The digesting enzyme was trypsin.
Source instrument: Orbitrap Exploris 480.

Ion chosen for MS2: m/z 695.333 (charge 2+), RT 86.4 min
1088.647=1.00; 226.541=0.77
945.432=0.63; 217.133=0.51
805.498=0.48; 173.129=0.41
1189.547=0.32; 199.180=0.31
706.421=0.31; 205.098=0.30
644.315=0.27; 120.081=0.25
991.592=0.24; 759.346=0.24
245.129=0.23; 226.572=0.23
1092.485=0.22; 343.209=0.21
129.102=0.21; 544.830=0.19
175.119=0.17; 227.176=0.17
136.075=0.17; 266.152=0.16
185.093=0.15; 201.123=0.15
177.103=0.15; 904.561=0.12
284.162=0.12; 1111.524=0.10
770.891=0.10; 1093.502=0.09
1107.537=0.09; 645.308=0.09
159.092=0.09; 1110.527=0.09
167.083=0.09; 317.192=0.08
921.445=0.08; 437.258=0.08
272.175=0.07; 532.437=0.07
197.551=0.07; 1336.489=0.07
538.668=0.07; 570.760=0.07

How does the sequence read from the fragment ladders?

With m/z 695.333 and charge 2+, the precursor has a neutral mass of 1388.651 Da.

y series, read from the C-terminus, beginning at water plus a proton (19.018):
y1 175.119: +156.101 = R
y2 272.175: +97.056 = P
y3 343.209: +71.034 = A
y5 644.315: +301.106 = a gap that may be D + W (this step gives no order)
y6 759.346: +115.031 = D
y7 945.432: +186.086 = W
y8 1092.485: +147.053 = F
y9 1189.547: +97.062 = P
From: last y ion; to: whole peptide (MH+); difference: 200.11 = a gap that may be L/I + S, or T + V (this step gives no order)

Putting the steps together: [gap 200.11]PFWD[gap 301.106]APR. This is not a full sequence.

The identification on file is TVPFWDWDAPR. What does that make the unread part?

TV weighs 200.116, for the gap of 200.11.
WD weighs 301.106, for the gap of 301.106.
The peptide's calculated mass is 1388.651 Da.

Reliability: 99%
Assignments: 120.08 (Imm-F); 159.09 (Imm-W); 173.13 (a2); 175.12 (y1); 201.12 (b2); 272.18 (y2); 343.21 (y3); 644.32 (y5); 759.35 (y6); 945.43 (y7); 1092.49 (y8); 1189.55 (y9)